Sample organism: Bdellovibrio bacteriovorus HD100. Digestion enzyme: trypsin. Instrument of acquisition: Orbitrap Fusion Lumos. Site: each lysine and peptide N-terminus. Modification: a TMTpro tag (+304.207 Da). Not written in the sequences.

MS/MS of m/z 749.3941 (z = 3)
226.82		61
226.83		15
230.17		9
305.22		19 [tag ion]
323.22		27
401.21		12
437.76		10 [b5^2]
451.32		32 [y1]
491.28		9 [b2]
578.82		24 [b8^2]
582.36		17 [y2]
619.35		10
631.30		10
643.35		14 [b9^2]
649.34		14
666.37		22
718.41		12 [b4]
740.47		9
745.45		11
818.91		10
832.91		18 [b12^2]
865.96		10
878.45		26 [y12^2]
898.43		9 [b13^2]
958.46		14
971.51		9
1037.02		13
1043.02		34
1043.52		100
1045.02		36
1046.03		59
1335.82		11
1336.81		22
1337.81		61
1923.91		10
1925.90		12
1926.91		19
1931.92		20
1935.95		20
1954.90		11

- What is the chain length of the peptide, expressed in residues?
  It has 14 residues.

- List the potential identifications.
  ADNIRNPAESYEMK
P(correct): 0.99

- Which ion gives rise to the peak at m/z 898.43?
  The peak at m/z 898.43 comes from b13^2, that is, the first 13 residues (ADNIRNPAESYEM), charge 2+.